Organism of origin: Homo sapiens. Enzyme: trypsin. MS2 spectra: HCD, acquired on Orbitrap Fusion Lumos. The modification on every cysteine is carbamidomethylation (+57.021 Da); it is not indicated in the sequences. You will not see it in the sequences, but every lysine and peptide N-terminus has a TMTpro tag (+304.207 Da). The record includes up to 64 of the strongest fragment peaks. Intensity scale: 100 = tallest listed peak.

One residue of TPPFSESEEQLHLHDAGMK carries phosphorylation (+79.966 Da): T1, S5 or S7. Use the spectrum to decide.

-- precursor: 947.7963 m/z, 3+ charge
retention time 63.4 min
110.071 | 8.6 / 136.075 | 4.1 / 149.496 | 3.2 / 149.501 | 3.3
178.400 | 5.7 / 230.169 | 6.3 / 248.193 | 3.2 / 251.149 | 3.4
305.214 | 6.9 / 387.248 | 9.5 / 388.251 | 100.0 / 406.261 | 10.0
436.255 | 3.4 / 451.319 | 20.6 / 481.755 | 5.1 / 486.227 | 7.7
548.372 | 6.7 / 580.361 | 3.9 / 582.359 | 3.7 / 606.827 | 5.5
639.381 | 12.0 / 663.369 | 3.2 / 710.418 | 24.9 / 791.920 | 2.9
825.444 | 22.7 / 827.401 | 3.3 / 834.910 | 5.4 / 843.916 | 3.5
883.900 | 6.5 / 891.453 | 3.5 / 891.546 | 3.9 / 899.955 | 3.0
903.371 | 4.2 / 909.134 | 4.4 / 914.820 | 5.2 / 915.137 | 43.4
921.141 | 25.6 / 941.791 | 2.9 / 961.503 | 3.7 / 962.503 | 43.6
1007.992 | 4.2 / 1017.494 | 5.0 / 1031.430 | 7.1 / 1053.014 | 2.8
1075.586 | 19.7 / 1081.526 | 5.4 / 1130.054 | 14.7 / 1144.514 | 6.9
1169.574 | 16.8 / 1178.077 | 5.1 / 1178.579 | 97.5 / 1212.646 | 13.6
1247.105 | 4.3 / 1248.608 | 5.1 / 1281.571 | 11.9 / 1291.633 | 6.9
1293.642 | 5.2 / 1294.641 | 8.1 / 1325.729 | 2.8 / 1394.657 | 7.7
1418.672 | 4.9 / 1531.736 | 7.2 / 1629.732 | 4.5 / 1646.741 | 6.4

Modified at T1: T[Phospho]PPFSESEEQLHLHDAGMK. Take b1 at 486.227, y17^2 at 1130.054 and y18^2 at 1178.579: this evidence fits T1 and not S5. Localization to T1 is in line with b1 at 486.227, y17^2 at 1130.054 and y18^2 at 1178.579; localization to S7 is not.

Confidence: 99%
Peak identities: 110.071 immonium H | 251.149 int LH | 305.214 cleaved tag | 451.319 y1 | 481.755 y6^2 | 486.227 b1 | 582.359 y2 | 606.827 y8^2 | 639.381 y3 | 663.369 y9^2 | 710.418 y4 | 791.920 y11^2 | 825.444 y5 | 827.401 b4 | 834.910 b12-H3PO4^2 | 883.900 b12^2 | 891.453 b13-H3PO4^2 | 899.955 y13^2 | 915.137 parent-H3PO4^3 | 941.791 parent-H2O^3 | 962.503 y6 | 1007.992 y15^2 | 1017.494 b15-H3PO4^2 | 1053.014 b16-H3PO4^2 | 1075.586 y7 | 1081.526 y16^2 | 1130.054 y17^2 | 1169.574 y18-H2O^2 | 1178.579 y18^2 | 1212.646 y8 | 1325.729 y9 | 1418.672 b10-H3PO4 | 1629.732 b11